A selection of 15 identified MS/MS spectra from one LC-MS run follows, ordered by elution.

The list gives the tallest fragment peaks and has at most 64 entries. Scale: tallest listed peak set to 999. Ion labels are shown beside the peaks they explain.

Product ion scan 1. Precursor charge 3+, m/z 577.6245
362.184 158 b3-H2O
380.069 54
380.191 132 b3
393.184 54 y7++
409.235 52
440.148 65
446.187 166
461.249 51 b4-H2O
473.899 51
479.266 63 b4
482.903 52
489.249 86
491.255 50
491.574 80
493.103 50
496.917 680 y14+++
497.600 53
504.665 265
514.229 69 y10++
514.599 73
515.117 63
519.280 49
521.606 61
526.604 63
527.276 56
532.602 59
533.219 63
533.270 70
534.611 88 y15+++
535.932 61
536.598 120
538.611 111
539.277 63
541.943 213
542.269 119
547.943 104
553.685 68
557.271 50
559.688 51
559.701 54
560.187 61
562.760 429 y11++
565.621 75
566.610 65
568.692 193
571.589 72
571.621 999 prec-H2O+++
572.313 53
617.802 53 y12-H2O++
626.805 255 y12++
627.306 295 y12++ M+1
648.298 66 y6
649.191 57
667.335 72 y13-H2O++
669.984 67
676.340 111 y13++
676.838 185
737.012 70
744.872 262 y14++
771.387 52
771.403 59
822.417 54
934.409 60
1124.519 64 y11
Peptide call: ELHVKPGGQHREDGTA
Certainty: high
Competing matches: none
PTMs: none
Matched intensity: 51%
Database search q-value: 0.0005
Measured neutral mass: 1729.852 Da

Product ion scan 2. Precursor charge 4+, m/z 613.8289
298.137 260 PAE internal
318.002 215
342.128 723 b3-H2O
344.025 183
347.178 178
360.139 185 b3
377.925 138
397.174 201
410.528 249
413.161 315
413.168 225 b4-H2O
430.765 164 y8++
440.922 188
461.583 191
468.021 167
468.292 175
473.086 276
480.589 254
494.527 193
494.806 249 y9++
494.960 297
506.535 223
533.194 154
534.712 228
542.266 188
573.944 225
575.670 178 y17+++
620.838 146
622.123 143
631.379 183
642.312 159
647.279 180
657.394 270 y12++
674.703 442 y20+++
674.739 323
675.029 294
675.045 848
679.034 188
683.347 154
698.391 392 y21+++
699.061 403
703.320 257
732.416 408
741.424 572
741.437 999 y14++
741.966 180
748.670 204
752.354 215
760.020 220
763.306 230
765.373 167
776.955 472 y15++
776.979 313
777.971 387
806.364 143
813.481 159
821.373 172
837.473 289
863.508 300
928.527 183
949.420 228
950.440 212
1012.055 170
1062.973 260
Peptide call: (+42.01)-SETAPAETAAPAPVEKSPAKKKTT
Certainty: high
Competing matches: none
PTMs: acetylation on the N-terminus
Matched intensity: 27%
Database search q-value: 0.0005
Measured neutral mass: 2451.286 Da

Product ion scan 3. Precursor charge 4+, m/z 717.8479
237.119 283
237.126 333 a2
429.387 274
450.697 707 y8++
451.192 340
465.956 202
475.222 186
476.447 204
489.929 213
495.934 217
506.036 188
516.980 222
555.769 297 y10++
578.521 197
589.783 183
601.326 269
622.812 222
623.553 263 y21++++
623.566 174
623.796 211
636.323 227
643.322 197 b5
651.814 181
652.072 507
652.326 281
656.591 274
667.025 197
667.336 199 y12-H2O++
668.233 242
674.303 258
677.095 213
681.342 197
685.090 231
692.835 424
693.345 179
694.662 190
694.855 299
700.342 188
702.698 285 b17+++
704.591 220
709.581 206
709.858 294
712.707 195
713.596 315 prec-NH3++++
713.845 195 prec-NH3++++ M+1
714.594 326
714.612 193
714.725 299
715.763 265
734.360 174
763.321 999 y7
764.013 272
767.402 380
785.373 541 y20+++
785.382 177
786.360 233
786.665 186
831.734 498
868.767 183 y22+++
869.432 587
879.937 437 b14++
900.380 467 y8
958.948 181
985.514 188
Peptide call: TYLHQQMRQTTELQPLHGEESRAD
Certainty: high
Competing matches: none
PTMs: none
Matched intensity: 30%
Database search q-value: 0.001
Measured neutral mass: 2867.362 Da

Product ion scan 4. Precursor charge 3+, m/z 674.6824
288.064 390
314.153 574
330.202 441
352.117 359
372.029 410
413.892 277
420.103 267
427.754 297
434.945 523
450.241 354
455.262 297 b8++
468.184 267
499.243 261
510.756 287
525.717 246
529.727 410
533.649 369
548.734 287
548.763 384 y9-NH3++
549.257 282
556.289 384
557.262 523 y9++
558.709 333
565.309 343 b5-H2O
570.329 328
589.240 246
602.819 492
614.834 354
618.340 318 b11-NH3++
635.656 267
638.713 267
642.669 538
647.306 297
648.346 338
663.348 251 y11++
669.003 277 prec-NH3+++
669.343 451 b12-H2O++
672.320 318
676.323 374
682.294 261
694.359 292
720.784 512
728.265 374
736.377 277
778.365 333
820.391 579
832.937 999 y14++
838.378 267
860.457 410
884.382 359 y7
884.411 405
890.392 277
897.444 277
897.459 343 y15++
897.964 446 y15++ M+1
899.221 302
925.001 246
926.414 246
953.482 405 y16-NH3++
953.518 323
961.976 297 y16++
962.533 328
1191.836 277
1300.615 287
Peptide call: VEEPKNLVKTNCDLYEK
Certainty: high
Competing matches: none
PTMs: none
Matched intensity: 25%
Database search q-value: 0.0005
Measured neutral mass: 2021.025 Da

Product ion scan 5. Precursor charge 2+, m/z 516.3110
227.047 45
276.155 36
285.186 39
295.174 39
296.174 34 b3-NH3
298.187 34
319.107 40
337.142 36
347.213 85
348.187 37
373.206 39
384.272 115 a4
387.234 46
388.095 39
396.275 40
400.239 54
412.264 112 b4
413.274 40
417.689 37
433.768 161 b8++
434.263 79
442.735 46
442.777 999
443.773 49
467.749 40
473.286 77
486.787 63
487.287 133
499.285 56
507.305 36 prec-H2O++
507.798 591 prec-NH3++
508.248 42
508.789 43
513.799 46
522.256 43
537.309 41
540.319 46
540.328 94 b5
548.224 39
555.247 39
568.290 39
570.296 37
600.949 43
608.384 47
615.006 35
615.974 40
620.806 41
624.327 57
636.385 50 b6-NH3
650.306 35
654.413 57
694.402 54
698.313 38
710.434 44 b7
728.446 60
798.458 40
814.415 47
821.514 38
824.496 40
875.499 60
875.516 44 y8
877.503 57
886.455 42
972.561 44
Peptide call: RGVVQLGRF
Certainty: high
Competing matches: none
PTMs: none
Matched intensity: 27%
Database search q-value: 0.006
Measured neutral mass: 1030.607 Da

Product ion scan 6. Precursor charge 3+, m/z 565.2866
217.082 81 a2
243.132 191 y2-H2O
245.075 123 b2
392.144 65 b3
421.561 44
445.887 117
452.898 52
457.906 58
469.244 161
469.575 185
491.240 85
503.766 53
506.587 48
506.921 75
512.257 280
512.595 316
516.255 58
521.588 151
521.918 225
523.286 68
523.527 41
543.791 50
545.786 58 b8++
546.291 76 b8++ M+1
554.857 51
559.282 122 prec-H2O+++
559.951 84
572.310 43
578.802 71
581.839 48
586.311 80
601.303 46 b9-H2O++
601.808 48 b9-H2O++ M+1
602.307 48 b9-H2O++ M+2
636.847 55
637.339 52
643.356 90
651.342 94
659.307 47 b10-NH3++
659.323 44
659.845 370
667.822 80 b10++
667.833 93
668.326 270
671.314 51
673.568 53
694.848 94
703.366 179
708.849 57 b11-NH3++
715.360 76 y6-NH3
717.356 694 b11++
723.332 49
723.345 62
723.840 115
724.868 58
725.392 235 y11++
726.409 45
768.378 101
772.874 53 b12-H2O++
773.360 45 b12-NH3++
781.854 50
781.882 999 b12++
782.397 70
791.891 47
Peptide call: DEFQKKWKEDVEL
Certainty: very high
Competing matches: none
PTMs: none
Matched intensity: 41%
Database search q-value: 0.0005
Measured neutral mass: 1692.838 Da

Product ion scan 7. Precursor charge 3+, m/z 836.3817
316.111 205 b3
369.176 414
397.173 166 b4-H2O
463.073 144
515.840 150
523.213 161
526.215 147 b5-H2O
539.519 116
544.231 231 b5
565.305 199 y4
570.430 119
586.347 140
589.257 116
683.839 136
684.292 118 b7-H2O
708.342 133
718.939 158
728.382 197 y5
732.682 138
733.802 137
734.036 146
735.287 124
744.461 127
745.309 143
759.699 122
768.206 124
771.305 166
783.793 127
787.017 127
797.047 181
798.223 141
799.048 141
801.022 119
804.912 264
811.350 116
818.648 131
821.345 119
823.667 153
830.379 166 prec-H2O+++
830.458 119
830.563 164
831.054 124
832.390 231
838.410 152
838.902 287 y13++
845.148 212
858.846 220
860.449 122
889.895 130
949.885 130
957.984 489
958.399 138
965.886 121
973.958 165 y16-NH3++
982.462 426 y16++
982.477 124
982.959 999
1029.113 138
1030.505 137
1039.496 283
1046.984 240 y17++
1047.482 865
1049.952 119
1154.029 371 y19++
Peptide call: EADVEGTEDGSQREYIYLNRY
Certainty: high
Competing matches: none
PTMs: none
Matched intensity: 23%
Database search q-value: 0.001
Measured neutral mass: 2506.123 Da

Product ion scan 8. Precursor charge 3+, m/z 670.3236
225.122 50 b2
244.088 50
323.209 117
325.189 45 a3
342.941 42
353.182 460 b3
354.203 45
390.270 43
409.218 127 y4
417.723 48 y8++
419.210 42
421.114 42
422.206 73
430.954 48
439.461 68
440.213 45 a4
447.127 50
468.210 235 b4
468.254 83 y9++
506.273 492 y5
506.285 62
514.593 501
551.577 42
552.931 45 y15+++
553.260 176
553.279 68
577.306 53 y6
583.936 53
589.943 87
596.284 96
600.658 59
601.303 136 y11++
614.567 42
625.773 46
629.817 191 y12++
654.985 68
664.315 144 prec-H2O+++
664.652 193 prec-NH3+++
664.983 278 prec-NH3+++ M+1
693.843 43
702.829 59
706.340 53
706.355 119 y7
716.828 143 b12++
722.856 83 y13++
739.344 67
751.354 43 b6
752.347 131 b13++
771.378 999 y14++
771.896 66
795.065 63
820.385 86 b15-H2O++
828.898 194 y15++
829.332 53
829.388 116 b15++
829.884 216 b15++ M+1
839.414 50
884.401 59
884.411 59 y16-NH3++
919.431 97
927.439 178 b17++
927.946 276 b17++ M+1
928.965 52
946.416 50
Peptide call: (-17.03)-QLQDPWGHETKEAPGPVH
Certainty: very high
Competing matches: none
PTMs: cyclisation to pyroglutamate on the N-terminus
Matched intensity: 67%
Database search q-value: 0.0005
Measured neutral mass: 2007.949 Da

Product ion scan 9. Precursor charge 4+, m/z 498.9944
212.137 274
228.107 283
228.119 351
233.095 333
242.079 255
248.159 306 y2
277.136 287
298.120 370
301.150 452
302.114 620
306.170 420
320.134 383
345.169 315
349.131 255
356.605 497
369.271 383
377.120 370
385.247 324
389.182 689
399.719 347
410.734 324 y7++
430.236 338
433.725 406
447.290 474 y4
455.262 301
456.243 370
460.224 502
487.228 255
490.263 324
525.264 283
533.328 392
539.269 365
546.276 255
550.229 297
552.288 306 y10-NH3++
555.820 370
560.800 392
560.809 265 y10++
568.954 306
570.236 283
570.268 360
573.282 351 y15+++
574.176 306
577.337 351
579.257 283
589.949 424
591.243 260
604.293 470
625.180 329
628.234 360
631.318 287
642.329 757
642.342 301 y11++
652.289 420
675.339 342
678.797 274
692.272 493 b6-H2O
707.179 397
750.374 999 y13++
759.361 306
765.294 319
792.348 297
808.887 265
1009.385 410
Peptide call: FQSMTDYGKDLMEKAKT
Certainty: high
Competing matches: none
PTMs: none
Matched intensity: 16%
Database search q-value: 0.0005
Measured neutral mass: 1991.948 Da

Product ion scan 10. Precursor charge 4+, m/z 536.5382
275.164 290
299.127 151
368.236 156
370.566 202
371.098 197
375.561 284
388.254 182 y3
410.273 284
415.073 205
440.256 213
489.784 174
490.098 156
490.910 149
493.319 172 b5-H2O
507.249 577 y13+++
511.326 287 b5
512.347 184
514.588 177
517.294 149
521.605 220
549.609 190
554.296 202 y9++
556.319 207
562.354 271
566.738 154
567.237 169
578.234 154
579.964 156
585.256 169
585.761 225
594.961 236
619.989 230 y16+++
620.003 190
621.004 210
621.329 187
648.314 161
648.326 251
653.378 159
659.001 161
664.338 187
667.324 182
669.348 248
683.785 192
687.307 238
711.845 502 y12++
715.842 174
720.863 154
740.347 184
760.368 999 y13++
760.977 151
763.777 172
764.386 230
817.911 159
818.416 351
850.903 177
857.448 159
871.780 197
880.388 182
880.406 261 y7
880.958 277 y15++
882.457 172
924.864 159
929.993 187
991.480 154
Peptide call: LTAPKIPEGEKVDFDDIQK
Certainty: high
Competing matches: none
PTMs: none
Matched intensity: 26%
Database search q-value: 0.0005
Measured neutral mass: 2142.124 Da

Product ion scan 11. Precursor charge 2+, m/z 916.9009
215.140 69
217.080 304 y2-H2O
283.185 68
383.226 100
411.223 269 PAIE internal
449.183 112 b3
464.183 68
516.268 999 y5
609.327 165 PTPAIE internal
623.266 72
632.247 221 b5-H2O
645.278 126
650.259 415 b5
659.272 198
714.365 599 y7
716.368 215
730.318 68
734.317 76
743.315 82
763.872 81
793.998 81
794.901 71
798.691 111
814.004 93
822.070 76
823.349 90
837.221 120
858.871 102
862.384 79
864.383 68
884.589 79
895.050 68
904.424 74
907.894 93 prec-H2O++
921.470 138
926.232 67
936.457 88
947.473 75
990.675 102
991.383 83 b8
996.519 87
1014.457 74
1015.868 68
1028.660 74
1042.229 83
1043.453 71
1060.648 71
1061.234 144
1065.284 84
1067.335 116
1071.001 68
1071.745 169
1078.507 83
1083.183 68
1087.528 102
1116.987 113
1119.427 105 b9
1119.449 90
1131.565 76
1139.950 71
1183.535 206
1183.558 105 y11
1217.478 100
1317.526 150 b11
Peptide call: FWDSNPEDQPTPAIES
Certainty: high
Competing matches: none
PTMs: none
Matched intensity: 43%
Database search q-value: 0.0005
Measured neutral mass: 1831.787 Da

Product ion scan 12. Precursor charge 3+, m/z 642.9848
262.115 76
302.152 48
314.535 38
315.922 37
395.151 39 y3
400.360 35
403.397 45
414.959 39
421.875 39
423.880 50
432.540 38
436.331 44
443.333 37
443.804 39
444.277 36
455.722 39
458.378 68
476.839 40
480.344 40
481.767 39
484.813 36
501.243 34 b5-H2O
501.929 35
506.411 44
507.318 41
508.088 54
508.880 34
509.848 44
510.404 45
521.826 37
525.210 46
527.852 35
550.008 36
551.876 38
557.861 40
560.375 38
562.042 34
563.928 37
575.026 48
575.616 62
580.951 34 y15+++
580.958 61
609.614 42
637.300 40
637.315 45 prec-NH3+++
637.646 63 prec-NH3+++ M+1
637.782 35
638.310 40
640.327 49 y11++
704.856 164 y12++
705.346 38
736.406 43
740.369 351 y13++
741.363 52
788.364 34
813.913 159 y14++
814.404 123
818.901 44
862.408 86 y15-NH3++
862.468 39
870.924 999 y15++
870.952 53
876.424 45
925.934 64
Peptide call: SVNFAESEEAKKVINDF
Certainty: high
Competing matches: none
PTMs: none
Matched intensity: 46%
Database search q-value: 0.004
Measured neutral mass: 1925.933 Da

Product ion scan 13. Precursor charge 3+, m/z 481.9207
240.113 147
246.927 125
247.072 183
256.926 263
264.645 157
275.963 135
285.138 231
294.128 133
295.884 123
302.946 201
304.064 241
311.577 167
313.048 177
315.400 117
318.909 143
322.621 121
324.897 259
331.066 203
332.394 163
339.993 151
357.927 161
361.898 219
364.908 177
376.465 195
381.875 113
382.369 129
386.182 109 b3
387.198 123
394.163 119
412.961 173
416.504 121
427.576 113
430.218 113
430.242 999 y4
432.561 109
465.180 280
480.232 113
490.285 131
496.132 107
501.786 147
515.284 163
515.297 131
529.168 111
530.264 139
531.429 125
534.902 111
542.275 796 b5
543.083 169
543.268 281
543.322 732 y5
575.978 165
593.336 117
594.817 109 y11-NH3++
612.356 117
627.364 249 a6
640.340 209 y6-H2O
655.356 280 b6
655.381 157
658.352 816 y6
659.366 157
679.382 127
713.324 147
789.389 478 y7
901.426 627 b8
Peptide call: THFGVLMDLPRSA
Certainty: very high
Competing matches: none
PTMs: none
Matched intensity: 39%
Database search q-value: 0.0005
Measured neutral mass: 1442.740 Da

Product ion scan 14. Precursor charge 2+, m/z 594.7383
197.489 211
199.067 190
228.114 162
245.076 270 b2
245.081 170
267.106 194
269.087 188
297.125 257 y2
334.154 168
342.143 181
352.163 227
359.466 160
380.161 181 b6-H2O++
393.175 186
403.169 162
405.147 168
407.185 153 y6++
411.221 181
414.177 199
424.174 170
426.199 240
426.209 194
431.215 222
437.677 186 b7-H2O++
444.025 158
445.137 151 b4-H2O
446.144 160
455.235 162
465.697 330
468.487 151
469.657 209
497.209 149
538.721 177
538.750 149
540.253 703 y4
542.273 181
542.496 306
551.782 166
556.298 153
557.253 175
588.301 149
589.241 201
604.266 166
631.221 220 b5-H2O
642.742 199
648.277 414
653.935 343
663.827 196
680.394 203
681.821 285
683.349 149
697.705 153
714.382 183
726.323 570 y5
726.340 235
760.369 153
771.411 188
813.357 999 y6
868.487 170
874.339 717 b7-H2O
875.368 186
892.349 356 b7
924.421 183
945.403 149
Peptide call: EDMSWKDMF
Certainty: very high
Competing matches: none
PTMs: none
Matched intensity: 32%
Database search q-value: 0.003
Measured neutral mass: 1187.462 Da

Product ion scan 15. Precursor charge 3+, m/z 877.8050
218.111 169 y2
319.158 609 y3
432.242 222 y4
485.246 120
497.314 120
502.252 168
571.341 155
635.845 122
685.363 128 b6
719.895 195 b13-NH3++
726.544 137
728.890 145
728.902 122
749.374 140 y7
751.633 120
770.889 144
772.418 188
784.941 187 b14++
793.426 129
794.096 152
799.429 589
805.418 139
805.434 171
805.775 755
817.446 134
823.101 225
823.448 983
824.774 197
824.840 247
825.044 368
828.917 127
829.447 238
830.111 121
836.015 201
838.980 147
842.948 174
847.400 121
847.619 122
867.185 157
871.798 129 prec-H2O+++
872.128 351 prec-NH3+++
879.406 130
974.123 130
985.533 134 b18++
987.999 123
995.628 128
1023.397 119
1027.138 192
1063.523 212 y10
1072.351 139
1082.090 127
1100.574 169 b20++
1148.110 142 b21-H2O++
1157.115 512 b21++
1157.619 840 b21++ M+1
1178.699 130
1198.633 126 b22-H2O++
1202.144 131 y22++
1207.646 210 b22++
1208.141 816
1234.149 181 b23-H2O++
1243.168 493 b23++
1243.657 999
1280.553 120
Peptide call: PMLETLKTQVQSVIDKASETLTAQ
Certainty: high
Competing matches: none
PTMs: none
Matched intensity: 34%
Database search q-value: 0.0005
Measured neutral mass: 2630.393 Da

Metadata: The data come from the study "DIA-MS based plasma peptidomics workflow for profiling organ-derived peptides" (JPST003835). The sample was prepared from Mus musculus. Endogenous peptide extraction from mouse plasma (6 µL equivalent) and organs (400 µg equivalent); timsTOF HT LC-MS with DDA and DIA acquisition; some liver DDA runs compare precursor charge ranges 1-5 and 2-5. Experimental condition: material: plasma; extract: endogenous peptide extract. The analysis was done without digesting the sample with a protease. The instrument used was timsTOF HT.